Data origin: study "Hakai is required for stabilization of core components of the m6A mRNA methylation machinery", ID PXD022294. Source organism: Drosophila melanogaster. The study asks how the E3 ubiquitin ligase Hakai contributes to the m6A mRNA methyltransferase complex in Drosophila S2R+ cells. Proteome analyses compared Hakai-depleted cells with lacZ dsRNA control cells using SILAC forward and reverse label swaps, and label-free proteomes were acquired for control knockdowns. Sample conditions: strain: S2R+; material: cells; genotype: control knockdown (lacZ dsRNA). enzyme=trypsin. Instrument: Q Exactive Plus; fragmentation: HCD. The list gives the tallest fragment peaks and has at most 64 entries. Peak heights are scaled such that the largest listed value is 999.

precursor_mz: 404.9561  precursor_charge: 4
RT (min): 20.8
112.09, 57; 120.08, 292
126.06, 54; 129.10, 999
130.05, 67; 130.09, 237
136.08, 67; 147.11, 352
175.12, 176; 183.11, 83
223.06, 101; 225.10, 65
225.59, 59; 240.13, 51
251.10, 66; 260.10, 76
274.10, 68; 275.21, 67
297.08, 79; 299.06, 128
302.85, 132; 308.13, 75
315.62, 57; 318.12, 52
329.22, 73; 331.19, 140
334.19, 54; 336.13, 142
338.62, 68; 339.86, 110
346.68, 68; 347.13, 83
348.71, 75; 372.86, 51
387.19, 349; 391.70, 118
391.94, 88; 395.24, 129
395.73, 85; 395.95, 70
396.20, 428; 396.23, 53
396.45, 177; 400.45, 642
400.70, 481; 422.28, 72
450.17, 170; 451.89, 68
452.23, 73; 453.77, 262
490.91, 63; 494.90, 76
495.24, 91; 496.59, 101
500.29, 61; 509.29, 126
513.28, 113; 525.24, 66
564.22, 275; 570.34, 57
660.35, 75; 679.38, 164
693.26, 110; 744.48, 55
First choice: ESHNNEVKEQFKK
Posterior probability: 0.99
Backbone bonds with an ion: 6 of 12 | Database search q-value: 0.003 | Source protein: Golgin-245 (Golgin245, Q9W1R3) | Protein's organism: Drosophila melanogaster | Neutral mass: 1615.795 Da
Identified fragments: {"imm. F": 120.08, "y1-H2O": 129.10, "y1-NH3": 130.09, "y1": 147.11, "int. SH": 225.10, "b4-H2O(2+)": 225.59, "y2": 275.21, "y7(3+)": 302.85, "y5-H2O(2+)": 331.19, "b3-H2O": 336.13, "b6-H2O(2+)": 347.13, "y6-H2O(2+)": 395.24, "y6-NH3(2+)": 395.73, "precursor-H2O(4+)": 400.45, "precursor-H2O(4+) isotope": 400.70, "y3": 422.28, "b4-H2O": 450.17, "y7(2+)": 453.77, "y12(3+)": 496.59, "y8-H2O(2+)": 509.29, "b9-H2O(2+)": 525.24, "b5-H2O": 564.22, "y5": 679.38, "b6-H2O": 693.26}